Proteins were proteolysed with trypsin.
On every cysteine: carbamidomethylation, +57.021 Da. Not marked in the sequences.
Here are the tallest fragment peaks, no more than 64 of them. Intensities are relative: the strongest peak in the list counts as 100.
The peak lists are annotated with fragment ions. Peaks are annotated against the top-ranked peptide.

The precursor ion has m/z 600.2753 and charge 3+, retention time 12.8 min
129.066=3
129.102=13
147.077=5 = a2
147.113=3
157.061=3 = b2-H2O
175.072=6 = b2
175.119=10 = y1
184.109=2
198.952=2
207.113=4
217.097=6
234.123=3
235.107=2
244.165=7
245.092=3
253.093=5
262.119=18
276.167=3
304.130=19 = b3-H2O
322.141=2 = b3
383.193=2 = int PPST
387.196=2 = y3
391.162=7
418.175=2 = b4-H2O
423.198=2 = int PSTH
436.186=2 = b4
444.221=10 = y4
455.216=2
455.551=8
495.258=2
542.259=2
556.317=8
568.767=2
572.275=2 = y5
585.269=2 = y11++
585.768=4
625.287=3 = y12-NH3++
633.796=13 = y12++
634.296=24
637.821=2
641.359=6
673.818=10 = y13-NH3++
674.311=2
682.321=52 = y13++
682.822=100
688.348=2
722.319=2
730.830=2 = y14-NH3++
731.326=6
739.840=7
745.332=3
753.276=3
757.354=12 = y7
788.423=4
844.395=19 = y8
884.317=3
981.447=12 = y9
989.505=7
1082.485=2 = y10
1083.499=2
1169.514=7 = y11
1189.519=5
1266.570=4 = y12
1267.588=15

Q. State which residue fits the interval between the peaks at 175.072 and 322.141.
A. Between the peaks lies a gap of 147.069, matching phenylalanine (F), for which the residue mass is 147.068.

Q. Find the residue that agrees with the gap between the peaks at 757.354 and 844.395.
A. With a residue mass of 87.032, serine (S) matches the gap of 87.041.

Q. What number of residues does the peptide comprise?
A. Residues: 17.

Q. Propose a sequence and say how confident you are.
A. {"SSFNPPSTHSGQQGPDR": "confident, 99%"}

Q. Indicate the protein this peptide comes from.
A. Protein kinase domain-containing protein (SMACR_03888, A0A8S8ZR33), residues 420 to 436.